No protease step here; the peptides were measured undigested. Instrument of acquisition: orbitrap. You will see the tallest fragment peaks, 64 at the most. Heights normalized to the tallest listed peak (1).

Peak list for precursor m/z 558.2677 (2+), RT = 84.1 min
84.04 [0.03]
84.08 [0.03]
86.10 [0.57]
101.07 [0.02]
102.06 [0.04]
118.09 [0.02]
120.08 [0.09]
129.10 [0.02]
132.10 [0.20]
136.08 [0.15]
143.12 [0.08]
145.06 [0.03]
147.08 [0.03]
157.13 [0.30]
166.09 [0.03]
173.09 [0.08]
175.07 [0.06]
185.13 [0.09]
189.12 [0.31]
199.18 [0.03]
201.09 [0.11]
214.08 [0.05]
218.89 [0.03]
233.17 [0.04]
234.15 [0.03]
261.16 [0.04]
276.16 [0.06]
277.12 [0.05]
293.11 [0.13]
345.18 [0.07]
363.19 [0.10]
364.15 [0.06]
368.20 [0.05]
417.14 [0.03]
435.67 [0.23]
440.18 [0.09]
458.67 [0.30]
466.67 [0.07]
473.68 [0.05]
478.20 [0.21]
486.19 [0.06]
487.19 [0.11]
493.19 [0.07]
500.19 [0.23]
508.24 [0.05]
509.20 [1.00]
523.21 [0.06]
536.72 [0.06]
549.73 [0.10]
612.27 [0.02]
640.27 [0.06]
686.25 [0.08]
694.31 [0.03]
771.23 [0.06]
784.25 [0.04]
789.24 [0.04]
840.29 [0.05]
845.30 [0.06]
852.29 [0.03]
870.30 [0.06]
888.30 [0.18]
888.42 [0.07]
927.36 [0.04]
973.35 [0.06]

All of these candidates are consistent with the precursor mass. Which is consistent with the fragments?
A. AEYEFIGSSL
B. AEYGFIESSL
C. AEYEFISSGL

Candidate C.

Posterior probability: 99%
Annotated peaks:
m/z 84.04: Imm-E-H2O
m/z 86.10: Imm-L/I
m/z 102.06: Imm-E
m/z 120.08: Imm-F
m/z 132.10: y1
m/z 136.08: Imm-Y
m/z 173.09: a2
m/z 189.12: y2
m/z 201.09: b2
m/z 276.16: y3
m/z 345.18: y4-H2O
m/z 363.19: y4
m/z 364.15: b3
m/z 440.18: internal YEF
m/z 493.19: b4
m/z 612.27: a5
m/z 640.27: b5